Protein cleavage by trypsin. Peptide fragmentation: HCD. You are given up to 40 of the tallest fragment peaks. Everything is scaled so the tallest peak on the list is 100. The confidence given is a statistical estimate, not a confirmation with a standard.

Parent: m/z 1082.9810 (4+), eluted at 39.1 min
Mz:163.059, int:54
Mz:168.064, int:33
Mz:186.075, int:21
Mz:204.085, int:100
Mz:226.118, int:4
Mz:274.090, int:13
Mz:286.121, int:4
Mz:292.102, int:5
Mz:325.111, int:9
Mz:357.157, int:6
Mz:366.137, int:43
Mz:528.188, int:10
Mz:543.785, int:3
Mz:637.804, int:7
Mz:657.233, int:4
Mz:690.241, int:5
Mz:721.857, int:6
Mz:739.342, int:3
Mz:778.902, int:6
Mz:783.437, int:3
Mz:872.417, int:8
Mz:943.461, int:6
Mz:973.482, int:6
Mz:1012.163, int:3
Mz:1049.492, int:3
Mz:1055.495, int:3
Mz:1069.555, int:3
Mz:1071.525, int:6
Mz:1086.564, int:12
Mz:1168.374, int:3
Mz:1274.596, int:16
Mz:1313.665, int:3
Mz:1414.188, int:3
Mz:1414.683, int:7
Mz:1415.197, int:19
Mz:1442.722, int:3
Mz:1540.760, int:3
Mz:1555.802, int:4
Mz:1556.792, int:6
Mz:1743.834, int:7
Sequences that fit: no reliable match
Measured neutral mass: 4327.895 Da